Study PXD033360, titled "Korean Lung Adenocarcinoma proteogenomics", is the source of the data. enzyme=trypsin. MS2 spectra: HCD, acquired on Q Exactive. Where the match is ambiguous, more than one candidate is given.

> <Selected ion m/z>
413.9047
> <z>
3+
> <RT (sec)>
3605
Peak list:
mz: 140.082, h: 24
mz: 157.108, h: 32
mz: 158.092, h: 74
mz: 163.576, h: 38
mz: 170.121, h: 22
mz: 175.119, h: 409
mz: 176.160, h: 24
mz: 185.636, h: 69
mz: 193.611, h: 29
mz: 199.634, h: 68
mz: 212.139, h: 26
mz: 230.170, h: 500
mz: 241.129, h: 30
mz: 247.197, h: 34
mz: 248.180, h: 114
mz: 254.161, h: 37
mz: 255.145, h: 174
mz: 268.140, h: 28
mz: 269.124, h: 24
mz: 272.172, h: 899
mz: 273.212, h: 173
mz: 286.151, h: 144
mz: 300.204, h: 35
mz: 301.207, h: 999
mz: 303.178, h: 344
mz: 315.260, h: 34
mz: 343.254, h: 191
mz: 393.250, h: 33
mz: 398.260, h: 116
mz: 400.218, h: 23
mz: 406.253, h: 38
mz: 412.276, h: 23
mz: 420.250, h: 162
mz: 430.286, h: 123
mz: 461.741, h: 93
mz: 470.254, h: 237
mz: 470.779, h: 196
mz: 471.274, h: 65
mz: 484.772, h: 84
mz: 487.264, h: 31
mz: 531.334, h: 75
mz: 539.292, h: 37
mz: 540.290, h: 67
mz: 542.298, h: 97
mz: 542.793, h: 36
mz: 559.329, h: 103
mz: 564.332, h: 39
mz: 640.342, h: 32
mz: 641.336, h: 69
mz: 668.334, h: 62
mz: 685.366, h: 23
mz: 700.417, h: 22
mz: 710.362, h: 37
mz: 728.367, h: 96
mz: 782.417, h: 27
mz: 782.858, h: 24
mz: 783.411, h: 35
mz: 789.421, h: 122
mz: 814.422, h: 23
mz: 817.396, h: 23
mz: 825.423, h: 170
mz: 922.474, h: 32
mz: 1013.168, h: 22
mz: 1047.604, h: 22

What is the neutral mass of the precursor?
Applying (m/z − 1.00728) × 3 yields 1238.692 Da.

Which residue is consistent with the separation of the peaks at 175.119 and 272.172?
The gap comes to 97.053. The residue that fits is proline (P), residue mass 97.053.

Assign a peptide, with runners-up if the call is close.
[TMT6plex]-APPSTREPR (prob. 0.99)

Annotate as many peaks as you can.
mz,ion
301.207,b1
272.172,y2
230.170,intact tag
175.119,y1
470.254,y8++
255.145,y2-NH3
273.212,a1
825.423,y7-NH3
420.250,b6++
286.151,int(RE)
398.260,b2
728.367,y6-NH3
461.741,y8-NH3++
484.772,b7++
158.092,y1-NH3
641.336,y5-NH3
540.290,y4-NH3
668.334,int(PPSTRE)
564.332,b4-H2O
254.161,y2-H2O
539.292,int(PPSTR)
157.108,y1-H2O
922.474,y8-NH3
268.140,int(RE-H2O)

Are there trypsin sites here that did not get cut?
1, namely after R6.

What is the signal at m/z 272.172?
m/z 272.172 corresponds to y2, i.e. the last 2 residues (PR), charge 1+.

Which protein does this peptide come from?
Exosome complex component 10 (EXOSC10, Q01780), residues 2 to 10.